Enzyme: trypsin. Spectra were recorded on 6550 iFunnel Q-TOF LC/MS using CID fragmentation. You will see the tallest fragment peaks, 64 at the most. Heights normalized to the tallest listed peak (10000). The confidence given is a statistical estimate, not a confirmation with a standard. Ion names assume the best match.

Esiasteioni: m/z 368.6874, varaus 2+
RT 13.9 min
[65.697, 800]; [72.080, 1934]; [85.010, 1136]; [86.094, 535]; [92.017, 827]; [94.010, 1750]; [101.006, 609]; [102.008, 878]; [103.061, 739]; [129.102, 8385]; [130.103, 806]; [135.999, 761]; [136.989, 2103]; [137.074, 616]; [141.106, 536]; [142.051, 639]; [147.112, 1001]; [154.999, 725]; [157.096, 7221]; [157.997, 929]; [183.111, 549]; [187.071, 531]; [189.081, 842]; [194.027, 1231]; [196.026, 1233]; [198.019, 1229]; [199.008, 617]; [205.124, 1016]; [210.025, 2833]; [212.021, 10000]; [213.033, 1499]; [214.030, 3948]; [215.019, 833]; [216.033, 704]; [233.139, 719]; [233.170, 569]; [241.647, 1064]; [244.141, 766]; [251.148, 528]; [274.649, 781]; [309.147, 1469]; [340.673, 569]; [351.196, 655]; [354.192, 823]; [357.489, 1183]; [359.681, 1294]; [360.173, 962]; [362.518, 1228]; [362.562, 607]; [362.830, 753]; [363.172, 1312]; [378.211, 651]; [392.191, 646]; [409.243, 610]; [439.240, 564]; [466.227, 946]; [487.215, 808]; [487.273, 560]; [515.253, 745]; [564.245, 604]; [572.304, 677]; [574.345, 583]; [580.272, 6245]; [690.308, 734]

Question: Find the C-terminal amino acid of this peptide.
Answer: Lysine, K.

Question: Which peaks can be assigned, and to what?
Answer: 147.11 = y1; 351.20 = y3; 466.23 = y4; 580.27 = y5; 157.10 = b2; 129.10 = a2; 359.68 = prec-H2O^2; 360.17 = prec-NH3^2; 72.08 = imm(V)

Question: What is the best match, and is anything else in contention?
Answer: GVNDGFK
Estimated probability: 90%

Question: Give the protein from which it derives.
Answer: Aspartyl aminopeptidase (L484_002684, W9S8L4, Morus notabilis), residues 190 to 196.

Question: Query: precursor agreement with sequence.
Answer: Taking 368.6849 as the calculated m/z, the error equals +6.9 ppm.

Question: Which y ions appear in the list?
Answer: y1, y3, y4 and y5.

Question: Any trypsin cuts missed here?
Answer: Zero missed sites.